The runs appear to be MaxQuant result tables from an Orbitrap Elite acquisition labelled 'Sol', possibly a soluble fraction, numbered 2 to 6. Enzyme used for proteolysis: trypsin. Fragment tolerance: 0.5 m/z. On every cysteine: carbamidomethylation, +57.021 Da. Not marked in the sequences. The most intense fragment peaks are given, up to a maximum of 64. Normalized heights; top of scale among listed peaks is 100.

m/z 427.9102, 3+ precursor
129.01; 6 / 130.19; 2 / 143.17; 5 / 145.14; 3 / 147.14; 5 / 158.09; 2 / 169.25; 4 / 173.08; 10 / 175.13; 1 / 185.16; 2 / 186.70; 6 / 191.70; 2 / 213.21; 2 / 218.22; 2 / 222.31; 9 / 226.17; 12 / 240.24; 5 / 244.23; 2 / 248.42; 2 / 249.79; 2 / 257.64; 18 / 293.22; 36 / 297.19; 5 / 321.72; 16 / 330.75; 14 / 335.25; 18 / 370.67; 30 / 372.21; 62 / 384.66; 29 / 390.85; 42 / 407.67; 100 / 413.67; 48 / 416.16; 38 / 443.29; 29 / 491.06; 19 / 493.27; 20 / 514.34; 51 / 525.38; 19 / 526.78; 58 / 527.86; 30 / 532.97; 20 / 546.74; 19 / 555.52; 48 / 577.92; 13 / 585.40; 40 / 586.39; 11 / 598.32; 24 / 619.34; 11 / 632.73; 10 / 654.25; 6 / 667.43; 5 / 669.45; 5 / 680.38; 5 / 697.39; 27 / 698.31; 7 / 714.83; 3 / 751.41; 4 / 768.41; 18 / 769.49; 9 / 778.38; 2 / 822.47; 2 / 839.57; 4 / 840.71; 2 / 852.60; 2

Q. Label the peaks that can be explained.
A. y1+ at 147.14; y2-H2O+ at 226.17; y2+ at 244.23; y5++ at 257.64; y3-H2O+ at 297.19; b4+ at 372.21; b8++ at 384.66; a5+ at 443.29; y5+ at 514.34; y11++ at 526.78; y7-NH3+ at 697.39; y7-NH3+ isotope at 698.31; b8-NH3+ at 751.41; b8+ at 768.41; b8+ isotope at 769.49

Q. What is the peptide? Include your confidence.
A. QTAAVPAEKAAPK - highly likely

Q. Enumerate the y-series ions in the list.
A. y1, y2, y5 and y11.

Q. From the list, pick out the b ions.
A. b4 and b8.

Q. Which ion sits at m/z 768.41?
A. Ion: b8+. m/z: 768.41. Corresponds to the first 8 residues (QTAAVPAE), charge 1+.